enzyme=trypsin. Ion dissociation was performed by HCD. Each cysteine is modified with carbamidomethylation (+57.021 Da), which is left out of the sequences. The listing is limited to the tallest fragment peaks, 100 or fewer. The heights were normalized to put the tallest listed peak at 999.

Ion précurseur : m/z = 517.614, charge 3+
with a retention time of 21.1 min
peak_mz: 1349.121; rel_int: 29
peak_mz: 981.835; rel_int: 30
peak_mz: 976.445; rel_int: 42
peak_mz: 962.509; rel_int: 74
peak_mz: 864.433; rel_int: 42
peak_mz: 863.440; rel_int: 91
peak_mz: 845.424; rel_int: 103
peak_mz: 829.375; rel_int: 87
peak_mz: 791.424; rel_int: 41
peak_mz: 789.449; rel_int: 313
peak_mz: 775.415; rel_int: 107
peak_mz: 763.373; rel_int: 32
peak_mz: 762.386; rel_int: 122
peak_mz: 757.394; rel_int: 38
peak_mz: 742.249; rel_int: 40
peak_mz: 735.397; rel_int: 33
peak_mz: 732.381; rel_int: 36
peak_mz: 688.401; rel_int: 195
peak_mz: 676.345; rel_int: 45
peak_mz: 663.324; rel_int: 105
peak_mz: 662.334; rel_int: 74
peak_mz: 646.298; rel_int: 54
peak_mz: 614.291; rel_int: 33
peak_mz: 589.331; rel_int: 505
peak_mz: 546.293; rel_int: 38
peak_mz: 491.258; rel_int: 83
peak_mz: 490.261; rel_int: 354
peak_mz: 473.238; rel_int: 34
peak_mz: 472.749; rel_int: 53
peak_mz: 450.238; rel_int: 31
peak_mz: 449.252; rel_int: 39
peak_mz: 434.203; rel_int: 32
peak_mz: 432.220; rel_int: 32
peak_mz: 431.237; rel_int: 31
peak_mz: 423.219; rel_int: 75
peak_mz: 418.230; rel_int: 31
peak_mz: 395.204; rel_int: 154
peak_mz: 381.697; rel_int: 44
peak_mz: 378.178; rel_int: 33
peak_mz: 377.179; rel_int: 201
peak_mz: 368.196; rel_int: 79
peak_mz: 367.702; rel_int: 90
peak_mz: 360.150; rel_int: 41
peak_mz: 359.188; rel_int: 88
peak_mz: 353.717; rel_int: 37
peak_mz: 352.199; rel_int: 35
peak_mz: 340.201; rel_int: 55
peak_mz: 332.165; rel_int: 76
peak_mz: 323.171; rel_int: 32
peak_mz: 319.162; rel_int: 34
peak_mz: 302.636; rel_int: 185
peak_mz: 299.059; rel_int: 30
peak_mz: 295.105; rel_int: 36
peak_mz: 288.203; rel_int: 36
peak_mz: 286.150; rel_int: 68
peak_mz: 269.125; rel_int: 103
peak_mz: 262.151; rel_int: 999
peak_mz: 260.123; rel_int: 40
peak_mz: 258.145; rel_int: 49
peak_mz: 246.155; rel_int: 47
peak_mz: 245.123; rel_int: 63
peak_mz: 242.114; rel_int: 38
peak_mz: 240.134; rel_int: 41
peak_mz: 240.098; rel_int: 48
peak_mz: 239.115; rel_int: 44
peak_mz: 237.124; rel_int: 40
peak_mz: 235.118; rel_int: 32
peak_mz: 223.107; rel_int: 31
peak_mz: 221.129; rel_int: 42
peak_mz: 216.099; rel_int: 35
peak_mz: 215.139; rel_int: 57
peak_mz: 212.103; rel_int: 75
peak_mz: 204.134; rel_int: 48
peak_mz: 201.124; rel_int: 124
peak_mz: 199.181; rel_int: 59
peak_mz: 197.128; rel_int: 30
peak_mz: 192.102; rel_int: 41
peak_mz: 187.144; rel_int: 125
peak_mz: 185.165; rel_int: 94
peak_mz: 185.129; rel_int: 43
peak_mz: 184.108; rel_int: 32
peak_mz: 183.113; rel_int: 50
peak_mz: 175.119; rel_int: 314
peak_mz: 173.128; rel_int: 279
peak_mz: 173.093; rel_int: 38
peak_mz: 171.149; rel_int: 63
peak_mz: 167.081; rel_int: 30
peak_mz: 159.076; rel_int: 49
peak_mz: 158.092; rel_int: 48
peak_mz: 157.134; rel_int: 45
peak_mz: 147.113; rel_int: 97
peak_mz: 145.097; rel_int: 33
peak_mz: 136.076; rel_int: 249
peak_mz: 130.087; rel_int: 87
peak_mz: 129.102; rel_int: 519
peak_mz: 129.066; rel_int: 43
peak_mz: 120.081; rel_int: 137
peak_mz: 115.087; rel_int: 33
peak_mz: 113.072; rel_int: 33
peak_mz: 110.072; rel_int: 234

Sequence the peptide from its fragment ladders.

The precursor has m/z 517.614 and charge 3+, which gives a neutral mass of 1549.820 Da.

Starting from water plus a proton (19.018), the y series reads from the C-terminus:
y1 175.119: +156.101 = R
y2 262.151: +87.032 = S
y3 377.179: +115.028 = D
y4 490.261: +113.082 = L/I
y5 589.331: +99.070 = V
y6 688.401: +99.070 = V
y7 789.449: +101.048 = T
From: last y ion; to: whole peptide (MH+); difference: 761.38 = an unresolved gap

Beginning at a proton (1.007), read the b ions from the N-terminus:
b2 258.145: +257.138 = a gap, perhaps E + K, or R + T
b3 395.204: +137.059 = H
b? 663.324: +268.120 = an unresolved gap
b? 762.386: +99.062 = V
b? 863.440: +101.054 = T
b? 962.509: +99.069 = V

Reading, N- to C-terminus: [257.138]H[268.120]VTVVLDSR (unresolved stretches are given as masses). L is written for L/I.

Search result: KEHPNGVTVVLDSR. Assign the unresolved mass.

KE weighs 257.138, for the gap of 257.138.
PNG weighs 268.117, for the gap of 268.120.
Whole peptide: calculated 1549.821 Da, measured 1549.820.

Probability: 0.99
Ions assigned:
imm(H) 110.072
y1-NH3 158.092
int VT-CO 173.128
y1 175.119
int VT-H2O 183.113
int PN-CO 184.108
int VT 201.124
int PN 212.103
int HP 235.118
y4-NH3²⁺ 237.124
b2-H2O 240.134
y2-NH3 245.123
b2 258.145
y2 262.151
int PNG 269.125
b6²⁺ 332.165
y3-NH3 360.150
int PNGV 368.196
y3 377.179
b3-NH3 378.178
b7²⁺ 381.697
b3 395.204
b8-H2O²⁺ 423.219
b8²⁺ 432.220
b9-H2O²⁺ 472.749
y4-NH3 473.238
y4 490.261
y5 589.331
b6-NH3 646.298
b6 663.324
y6 688.401
b7 762.386
y7 789.449
b8-H2O 845.424
b8 863.440
b9 962.509